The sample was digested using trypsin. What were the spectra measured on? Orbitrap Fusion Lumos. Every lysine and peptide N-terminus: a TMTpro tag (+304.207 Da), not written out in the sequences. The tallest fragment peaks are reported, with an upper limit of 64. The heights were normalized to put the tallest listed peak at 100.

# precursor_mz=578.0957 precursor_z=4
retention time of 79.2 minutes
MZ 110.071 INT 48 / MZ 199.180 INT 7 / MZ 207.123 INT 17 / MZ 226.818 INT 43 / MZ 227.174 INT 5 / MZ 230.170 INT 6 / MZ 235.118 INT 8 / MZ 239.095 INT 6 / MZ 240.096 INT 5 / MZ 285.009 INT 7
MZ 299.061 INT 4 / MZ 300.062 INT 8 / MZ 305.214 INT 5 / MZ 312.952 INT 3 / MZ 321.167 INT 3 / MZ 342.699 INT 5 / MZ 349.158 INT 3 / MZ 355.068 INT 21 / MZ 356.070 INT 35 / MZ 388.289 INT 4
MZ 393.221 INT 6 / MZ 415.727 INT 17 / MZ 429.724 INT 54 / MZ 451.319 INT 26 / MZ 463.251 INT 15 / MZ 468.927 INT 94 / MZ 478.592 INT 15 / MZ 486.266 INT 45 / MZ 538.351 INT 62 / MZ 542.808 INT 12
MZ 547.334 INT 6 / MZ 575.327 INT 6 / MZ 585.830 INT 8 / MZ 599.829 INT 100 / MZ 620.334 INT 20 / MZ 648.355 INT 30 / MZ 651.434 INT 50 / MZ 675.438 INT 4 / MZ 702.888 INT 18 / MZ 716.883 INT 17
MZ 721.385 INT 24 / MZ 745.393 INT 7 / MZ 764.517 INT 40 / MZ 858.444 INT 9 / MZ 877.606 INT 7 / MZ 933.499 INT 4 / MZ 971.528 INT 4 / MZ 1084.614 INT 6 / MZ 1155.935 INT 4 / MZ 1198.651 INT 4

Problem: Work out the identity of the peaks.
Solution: y1 (451.319), y2 (538.351), y3 (651.434), y4 (764.517), y5 (877.606), b2 (620.334), b3 (721.385), b4 (858.444), b4++ (429.724), b5 (971.528), b5++ (486.266), b6 (1084.614), b6++ (542.808), b7 (1198.651), b7++ (599.829), b8++ (648.355), b9++ (716.883), int. LI-CO (199.180), int. PH-CO (207.123), int. LI (227.174), int. PH (235.118), int. NPH (349.158), Imm-H (110.071), intact tag (305.214)

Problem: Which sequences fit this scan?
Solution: WQ(+0.98)THLINPHIILSK [very high]